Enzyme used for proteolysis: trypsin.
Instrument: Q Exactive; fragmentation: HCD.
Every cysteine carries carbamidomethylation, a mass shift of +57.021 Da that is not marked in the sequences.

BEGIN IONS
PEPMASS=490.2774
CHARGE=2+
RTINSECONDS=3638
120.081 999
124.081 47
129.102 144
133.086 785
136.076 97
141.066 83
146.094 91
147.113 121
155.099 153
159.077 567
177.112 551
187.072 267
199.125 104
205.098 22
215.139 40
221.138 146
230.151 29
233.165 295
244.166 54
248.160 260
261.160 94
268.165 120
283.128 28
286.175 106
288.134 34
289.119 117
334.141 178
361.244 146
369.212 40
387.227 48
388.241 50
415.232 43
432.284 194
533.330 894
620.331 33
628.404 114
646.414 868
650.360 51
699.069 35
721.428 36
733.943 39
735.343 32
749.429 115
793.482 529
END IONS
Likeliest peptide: DAFLTALTK
Estimated probability: 99%
Also possible: none
Elemental formula: C45H74N10O14
Monoisotopic mass: 978.5386 Da
Error: +1.7 ppm
Intensity explained: 69%
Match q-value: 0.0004
Neutral mass: 978.540 Da
Order not fixed by the main ion series: D1-A2
Annotated peaks:
120.081 → immonium F
129.102 → y1-18
147.113 → y1
159.077 → a2
187.072 → b2
215.139 → internal-LT
230.151 → y2-18
233.165 → internal-FL-28
248.160 → y2
261.160 → internal-FL
268.165 → internal-LTA-18
286.175 → internal-LTA
334.141 → b3
361.244 → y3
387.227 → internal-TALT
388.241 → y7-18^2+
432.284 → y4
533.330 → y5
628.404 → y6-18
646.414 → y6
793.482 → y7